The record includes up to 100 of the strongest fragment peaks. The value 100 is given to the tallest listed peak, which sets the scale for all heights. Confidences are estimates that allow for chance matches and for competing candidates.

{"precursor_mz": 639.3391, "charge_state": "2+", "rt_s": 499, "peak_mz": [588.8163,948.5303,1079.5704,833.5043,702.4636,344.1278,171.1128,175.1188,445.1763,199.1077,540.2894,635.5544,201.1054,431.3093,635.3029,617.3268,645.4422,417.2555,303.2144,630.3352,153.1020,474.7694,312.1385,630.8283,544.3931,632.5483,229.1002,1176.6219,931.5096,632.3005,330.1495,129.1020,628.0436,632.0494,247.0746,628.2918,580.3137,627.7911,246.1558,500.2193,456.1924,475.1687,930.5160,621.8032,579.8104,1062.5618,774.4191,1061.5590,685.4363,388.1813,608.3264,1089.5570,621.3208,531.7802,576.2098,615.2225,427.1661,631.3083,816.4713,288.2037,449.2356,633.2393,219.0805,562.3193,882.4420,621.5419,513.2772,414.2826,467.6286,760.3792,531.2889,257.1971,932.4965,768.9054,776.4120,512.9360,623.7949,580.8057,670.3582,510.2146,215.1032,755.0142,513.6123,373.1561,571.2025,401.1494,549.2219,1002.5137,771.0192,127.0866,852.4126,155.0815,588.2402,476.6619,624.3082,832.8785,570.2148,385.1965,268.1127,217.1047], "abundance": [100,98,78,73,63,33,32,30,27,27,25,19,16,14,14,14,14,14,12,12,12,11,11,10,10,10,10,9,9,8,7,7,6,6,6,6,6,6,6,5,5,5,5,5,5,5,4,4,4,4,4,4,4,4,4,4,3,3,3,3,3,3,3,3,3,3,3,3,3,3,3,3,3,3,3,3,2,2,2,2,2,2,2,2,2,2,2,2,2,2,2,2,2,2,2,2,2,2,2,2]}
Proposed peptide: TPMDMGTIKKR (confidence 99%)
Elemental formula: C53H96N16O16S2
Calculated monoisotopic mass: 1276.6632 Da
Precursor mass error: +0.4 ppm
Backbone bonds with an ion: 10 of 10
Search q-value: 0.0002
Protein: Bromodomain-containing protein 4 (BRD4, O60885)
Residues whose order the peaks leave open: none
Assignments:
171.1128: a2+
175.1188: y1+
199.1077: b2+
201.1054: int. PM-CO
219.0805: int. MD-CO
229.1002: int. PM
247.0746: int. MD
257.1971: int. KK
303.2144: y2+
312.1385: b3-H2O+
330.1495: b3+
344.1278: int. PMD
414.2826: y3-NH3+
417.2555: y7++
427.1661: b4-H2O+
431.3093: y3+
445.1763: b4+
474.7694: y8++
475.1687: int. PMDM
531.2889: y9-H2O++
531.7802: y9-NH3++
540.2894: y9++
544.3931: y4+
579.8104: y10-H2O++
580.3137: y10-H2O++ isotope
588.8163: y10++
615.2225: b6-H2O+
630.3352: precursor-H2O++
630.8283: precursor-NH3++
633.2393: b6+
645.4422: y5+
685.4363: y6-NH3+
702.4636: y6+
816.4713: y7-NH3+
833.5043: y7+
930.5160: y8-H2O+
931.5096: y8-NH3+
948.5303: y8+
1061.5590: y9-H2O+
1062.5618: y9-H2O+ isotope
1079.5704: y9+
1176.6219: y10+

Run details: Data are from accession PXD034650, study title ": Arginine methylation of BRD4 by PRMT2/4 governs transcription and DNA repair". Organism(s): Homo sapiens. Sample conditions: strain: HEK293T; material: Myc-BRD4 immunoprecipitate gel band; genotype: overexpression of Myc-BRD4. The protein sample was treated with trypsin for digestion. Tandem mass spectra were obtained on Orbitrap Fusion Lumos by means of HCD fragmentation.